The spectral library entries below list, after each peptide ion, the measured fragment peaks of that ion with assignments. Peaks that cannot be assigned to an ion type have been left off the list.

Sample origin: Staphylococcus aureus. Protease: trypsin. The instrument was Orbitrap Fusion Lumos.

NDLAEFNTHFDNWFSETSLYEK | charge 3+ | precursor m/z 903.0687
120.08 = 240 (imm F)
136.08 = 202 (imm Y)
147.11 = 131 (y1+)
159.09 = 257 (imm W)
202.08 = 286 (a2+)
230.08 = 920 (b2+)
258.14 = 159 (y2-H2O+)
276.16 = 142 (y2+)
326.13 = 162 (b3-NH3+)
343.16 = 920 (b3+)
414.20 = 114 (b4+)
439.22 = 395 (y3+)
552.30 = 155 (y4+)
639.33 = 245 (y5+)
740.38 = 294 (y6+)
869.42 = 179 (y7+)
956.46 = 999 (y8+)
1103.52 = 787 (y9+)
1183.04 = 111 (y19++)
1289.62 = 160 (y10+)
1418.59 = 178 (b12+)
1518.68 = 353 (y12+)
1665.74 = 281 (y13+)
1802.82 = 122 (y14+)
2164.98 = 256 (y17+)
Certainty: almost certain

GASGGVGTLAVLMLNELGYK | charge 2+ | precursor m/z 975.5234
136.07 = 77 (imm Y)
228.13 = 122 (LN internal)
330.14 = 101 (b5+)
343.20 = 75 (GTLA internal)
357.18 = 115 (LNE internal)
367.20 = 234 (y3+)
401.21 = 143 (a6+)
411.20 = 146 (b6-H2O+)
429.21 = 87 (b6+)
480.28 = 295 (y4+)
488.22 = 79 (MLNE internal)
569.27 = 110 (b8-H2O+)
609.33 = 153 (y5+)
682.35 = 169 (b9-H2O+)
700.37 = 77 (b9+)
723.37 = 444 (y6+)
771.41 = 166 (b10+)
836.45 = 445 (y7+)
852.45 = 77 (b11-H2O+)
967.49 = 669 (y8+)
1080.58 = 797 (y9+)
1179.64 = 772 (y10+)
1250.68 = 987 (y11+)
1363.76 = 517 (y12+)
1464.81 = 254 (y13+)
1521.83 = 999 (y14+)
Certainty: almost certain

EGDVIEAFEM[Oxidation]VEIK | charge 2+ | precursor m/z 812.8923
120.08 = 150 (imm F)
147.11 = 169 (y1+)
284.09 = 542 (b3-H2O+)
302.10 = 461 (b3+)
371.23 = 146 (y3-H2O+)
389.24 = 221 (y3+)
496.24 = 210 (b5-H2O+)
635.35 = 166 (y5+)
764.40 = 194 (y6+)
911.46 = 279 (y7+)
982.49 = 435 (y8+)
1047.54 = 907 (y9-CH4SO+)
1111.53 = 999 (y9+)
1160.62 = 376 (y10-CH4SO+)
1224.61 = 487 (y10+)
Certainty: almost certain

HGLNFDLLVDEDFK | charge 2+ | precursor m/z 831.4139
110.07 = 788 (imm H)
120.08 = 484 (imm F)
129.10 = 327 (y1-H2O+)
130.09 = 200 (y1-NH3+)
147.11 = 279 (y1+)
195.09 = 683 (b2+)
228.13 = 149 (LN internal)
245.08 = 185 (DE internal)
290.16 = 375 (b3-H2O+)
294.18 = 999 (y2+)
308.17 = 265 (b3+)
409.21 = 358 (y3+)
538.25 = 279 (y4+)
569.29 = 276 (b5+)
653.28 = 316 (y5+)
684.31 = 536 (b6+)
797.39 = 612 (b7+)
910.47 = 628 (b8+)
978.51 = 335 (y8+)
1009.53 = 368 (b9+)
1124.57 = 336 (b10+)
1368.66 = 727 (b12+)
1524.75 = 683 (y13+)
Certainty: almost certain